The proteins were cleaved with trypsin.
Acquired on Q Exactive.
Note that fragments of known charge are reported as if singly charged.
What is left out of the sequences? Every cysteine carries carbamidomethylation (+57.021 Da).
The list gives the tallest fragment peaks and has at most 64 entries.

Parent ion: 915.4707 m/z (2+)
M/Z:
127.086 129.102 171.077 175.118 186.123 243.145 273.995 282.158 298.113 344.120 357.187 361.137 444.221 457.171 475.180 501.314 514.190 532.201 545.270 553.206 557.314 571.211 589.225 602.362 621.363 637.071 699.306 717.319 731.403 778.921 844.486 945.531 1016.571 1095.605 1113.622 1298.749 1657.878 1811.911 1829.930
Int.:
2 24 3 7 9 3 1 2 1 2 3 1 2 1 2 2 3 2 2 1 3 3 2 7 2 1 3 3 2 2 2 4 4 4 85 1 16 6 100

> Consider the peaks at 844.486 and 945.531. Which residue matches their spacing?
The two peaks differ by 101.045; this matches threonine (T), residue mass 101.048.

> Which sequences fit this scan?
GDTSGGGGKPATLETGAVVR - very high, 99%

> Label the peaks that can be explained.
175.118 -> y1, 186.123 -> GK internal, 243.145 -> GGK internal, 361.137 -> b4, 457.171 -> b6-H2O, 475.180 -> b6, 501.314 -> y5, 514.190 -> b7-H2O, 532.201 -> b7, 557.314 -> y11++, 571.211 -> b8-H2O, 589.225 -> b8, 602.362 -> y6, 621.363 -> y12++, 699.306 -> b9-H2O, 717.319 -> b9, 731.403 -> y7, 778.921 -> y17++, 844.486 -> y8, 945.531 -> y9, 1016.571 -> y10, 1095.605 -> y11-H2O, 1113.622 -> y11, 1298.749 -> y13, 1657.878 -> y18, 1829.930 -> prec

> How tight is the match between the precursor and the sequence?
The calculated value is m/z 915.4712, and the resulting error is -0.6 ppm.

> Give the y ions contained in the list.
y1, y5, y6, y7, y8, y9, y10, y11, y12, y13, y17 and y18.

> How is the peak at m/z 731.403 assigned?
Peak m/z 731.403 -> y7: the last 7 residues (ETGAVVR), charge 1+.

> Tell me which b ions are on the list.
b4, b6, b7, b8 and b9.